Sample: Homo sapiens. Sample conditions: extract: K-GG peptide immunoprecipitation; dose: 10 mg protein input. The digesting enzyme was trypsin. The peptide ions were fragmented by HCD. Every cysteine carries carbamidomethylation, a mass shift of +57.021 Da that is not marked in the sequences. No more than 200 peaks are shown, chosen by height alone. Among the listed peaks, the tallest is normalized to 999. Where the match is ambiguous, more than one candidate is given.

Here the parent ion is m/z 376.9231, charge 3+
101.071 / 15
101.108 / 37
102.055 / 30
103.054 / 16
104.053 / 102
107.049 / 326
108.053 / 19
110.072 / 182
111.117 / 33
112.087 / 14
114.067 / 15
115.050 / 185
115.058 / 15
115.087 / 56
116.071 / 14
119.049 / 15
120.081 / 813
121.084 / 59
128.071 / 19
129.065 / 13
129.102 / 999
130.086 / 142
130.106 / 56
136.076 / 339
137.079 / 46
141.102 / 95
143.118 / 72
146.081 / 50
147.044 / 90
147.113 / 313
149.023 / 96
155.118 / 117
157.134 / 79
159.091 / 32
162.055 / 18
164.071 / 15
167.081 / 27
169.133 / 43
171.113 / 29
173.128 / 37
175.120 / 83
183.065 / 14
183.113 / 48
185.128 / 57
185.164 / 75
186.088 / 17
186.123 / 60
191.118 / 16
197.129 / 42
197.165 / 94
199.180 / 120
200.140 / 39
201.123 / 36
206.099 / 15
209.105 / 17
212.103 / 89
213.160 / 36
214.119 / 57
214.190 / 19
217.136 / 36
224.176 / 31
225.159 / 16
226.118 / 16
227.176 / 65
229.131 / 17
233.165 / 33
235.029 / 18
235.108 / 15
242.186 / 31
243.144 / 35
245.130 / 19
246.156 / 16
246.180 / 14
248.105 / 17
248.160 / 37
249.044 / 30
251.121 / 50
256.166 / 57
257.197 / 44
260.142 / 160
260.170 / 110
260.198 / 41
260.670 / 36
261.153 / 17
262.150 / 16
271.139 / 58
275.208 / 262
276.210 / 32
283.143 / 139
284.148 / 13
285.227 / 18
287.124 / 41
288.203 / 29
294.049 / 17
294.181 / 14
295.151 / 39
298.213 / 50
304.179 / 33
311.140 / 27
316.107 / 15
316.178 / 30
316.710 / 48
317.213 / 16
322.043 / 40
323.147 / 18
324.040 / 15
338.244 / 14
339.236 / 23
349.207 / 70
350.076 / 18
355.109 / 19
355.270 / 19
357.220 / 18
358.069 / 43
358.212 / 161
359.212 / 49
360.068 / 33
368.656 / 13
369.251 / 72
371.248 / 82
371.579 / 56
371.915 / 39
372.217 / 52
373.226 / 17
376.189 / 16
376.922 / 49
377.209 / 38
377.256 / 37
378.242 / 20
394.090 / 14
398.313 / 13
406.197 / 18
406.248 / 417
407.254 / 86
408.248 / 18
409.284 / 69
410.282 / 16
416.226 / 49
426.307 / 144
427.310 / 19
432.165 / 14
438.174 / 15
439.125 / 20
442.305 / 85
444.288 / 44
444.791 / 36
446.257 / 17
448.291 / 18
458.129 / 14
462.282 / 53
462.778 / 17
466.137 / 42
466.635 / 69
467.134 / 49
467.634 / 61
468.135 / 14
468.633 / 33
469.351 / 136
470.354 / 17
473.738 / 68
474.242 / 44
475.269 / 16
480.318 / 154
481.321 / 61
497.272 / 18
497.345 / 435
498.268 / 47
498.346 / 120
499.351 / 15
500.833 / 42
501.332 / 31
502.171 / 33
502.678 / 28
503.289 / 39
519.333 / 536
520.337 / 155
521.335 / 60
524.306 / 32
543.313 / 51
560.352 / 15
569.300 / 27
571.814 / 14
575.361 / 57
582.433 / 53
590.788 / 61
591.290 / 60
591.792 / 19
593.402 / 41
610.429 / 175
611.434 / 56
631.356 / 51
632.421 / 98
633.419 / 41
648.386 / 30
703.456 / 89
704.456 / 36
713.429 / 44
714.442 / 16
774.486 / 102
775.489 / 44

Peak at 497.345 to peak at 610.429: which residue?
Here the gap is 113.084, a match for leucine or isoleucine (L/I) with its residue mass of 113.084.

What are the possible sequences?
KILAAIIMKK, firm

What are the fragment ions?
m/z 101.108: a1+
m/z 104.053: immonium M
m/z 129.102: y1-H2O+
m/z 130.086: y1-NH3+
m/z 130.106: y1-H2O+ isotope
m/z 147.113: y1+
m/z 169.133: b3-H2O++
m/z 214.190: a2+
m/z 224.176: b2-H2O+
m/z 225.159: b2-NH3+
m/z 242.186: b2+
m/z 256.166: int(LAA)
m/z 257.197: y2-H2O+
m/z 260.170: y4++
m/z 260.670: y4++ isotope
m/z 275.208: y2+
m/z 276.210: y2+ isotope
m/z 298.213: int(ILA)
m/z 316.710: y5++
m/z 317.213: y5++ isotope
m/z 338.244: b3-NH3+
m/z 355.270: b3+
m/z 369.251: int(ILAA)
m/z 371.248: precursor-NH3+++
m/z 371.579: precursor-NH3+++ isotope
m/z 371.915: precursor-NH3+++ 2nd isotope
m/z 373.226: int(IMK)
m/z 376.922: precursor+++
m/z 377.256: precursor+++ isotope
m/z 398.313: a4+
m/z 406.248: y3+
m/z 407.254: y3+ isotope
m/z 409.284: b4-NH3+
m/z 426.307: b4+
m/z 427.310: b4+ isotope
m/z 444.288: y8++
m/z 444.791: y8++ isotope
m/z 469.351: a5+
m/z 470.354: a5+ isotope
m/z 480.318: b5-NH3+
m/z 481.321: b5-NH3+ isotope
m/z 497.345: b5+
m/z 498.346: b5+ isotope
m/z 499.351: b5+ 2nd isotope
m/z 500.833: y9++
m/z 501.332: y9++ isotope
m/z 519.333: y4+
m/z 520.337: y4+ isotope
m/z 521.335: y4+ 2nd isotope
m/z 582.433: a6+
m/z 593.402: b6-NH3+
m/z 610.429: b6+
m/z 611.434: b6+ isotope
m/z 632.421: y5+
m/z 633.419: y5+ isotope
m/z 703.456: y6+
m/z 704.456: y6+ isotope
m/z 774.486: y7+
m/z 775.489: y7+ isotope

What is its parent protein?
Double-stranded RNA-specific adenosine deaminase (ADAR, P55265), residues 867 to 876.

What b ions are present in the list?
b2, b3, b4, b5 and b6.

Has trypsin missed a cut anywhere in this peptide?
2, namely after K1 and K9.

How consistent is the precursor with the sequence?
theoretical_mz=376.9228; error=+0.9 ppm.